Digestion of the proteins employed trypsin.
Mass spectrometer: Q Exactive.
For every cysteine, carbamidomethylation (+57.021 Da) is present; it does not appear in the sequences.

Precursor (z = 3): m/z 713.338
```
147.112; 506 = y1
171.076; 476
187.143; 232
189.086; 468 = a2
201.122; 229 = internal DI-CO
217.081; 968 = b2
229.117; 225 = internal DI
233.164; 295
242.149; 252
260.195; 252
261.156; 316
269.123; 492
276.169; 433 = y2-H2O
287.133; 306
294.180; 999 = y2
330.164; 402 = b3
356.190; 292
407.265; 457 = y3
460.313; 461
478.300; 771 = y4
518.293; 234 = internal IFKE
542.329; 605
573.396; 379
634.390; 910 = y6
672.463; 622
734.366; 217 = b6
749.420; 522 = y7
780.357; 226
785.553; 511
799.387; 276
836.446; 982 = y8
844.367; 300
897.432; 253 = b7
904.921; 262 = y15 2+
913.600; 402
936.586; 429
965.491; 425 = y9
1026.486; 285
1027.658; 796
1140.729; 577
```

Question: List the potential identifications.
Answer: {"TDIFKEYEM(ox)ESDGVALFK": 0.99}

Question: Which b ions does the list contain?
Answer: b2, b3, b6 and b7.